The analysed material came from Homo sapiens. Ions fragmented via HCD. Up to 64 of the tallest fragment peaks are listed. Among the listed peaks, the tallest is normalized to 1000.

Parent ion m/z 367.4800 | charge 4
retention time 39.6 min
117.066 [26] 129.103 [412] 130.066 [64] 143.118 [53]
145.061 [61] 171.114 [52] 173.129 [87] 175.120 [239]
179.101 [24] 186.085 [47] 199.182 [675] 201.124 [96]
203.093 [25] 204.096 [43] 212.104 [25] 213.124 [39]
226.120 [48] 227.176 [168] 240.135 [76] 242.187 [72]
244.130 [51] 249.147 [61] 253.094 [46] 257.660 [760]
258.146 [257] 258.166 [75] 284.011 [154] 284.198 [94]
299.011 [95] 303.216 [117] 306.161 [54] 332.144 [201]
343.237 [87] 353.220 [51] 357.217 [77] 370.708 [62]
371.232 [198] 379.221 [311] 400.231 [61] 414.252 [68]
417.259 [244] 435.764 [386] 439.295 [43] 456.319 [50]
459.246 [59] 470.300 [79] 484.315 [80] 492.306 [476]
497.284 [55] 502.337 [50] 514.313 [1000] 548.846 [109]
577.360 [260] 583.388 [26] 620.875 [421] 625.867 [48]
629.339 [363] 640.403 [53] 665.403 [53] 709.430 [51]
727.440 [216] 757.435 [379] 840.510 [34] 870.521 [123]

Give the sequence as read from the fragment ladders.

The precursor has m/z 367.4800 and charge 4+, which gives a neutral mass of 1465.891 Da.

Stepping through the y ions from the C-terminus, beginning from water plus a proton (19.018):
y1 175.120: +156.102 = R
y2 303.216: +128.096 = K
y3 417.259: +114.043 = N
y4 514.313: +97.054 = P
y5 629.339: +115.026 = D
y6 757.435: +128.096 = K
y7 870.521: +113.086 = L/I
Last y -> MH+ (whole peptide): 596.38 = residues left unassigned

The b ladder begins at 1.007 (a proton) and is read from the N-terminus:
b2 227.176: +226.169 = a mass that would fit L/I + L/I
b4 371.232: +144.056 = a gap (could be G + S, in either order)
b5 484.315: +113.083 = L/I

Joining the ladders at b 484.315 and y 870.521: 113.07 = L/I

These steps get as far as <226.169><144.056>LLLKDPNKR, leaving the gaps open. Read L as L or I.

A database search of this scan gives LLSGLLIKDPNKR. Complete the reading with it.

226.169 Da is LL, whose residues add up to 226.168.
144.056 Da is SG, whose residues add up to 144.053.
Peptide mass: 1465.898 Da (calculated).

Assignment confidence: 0.90
Fragment annotation:
ion	m/z
y_1+	175.120
y_2+	303.216
y_3+	417.259
y_4+	514.313
y_4++	257.660
y_5+	629.339
y_6+	757.435
y_6++	379.221
y_7+	870.521
y_7++	435.764
y_8++	492.306
y_9++	548.846
y_10++	577.360
y_11++	620.875
y_11+++	414.252
b_2+	227.176
b_4+	371.232
b_5+	484.315
y_3-NH3+	400.231
y_4-NH3+	497.284
y_4-NH3++	249.147
y_6-NH3++	370.708
b_4-H2O+	353.220
a_2+	199.182
a_4+	343.237
a_5+	456.319
int(SG-CO)	117.066
int(GL-CO)	143.118
int(SG)	145.061
int(GL)	171.114
int(LS-CO)	173.129
int(LS)	201.124
int(PN)	212.104
int(LSG-H2O)	240.135
int(IK)	242.187
int(KD)	244.130
int(LSG)	258.146
int(GLL)	284.198
int(IKD)	357.217
int(LIKD)	470.300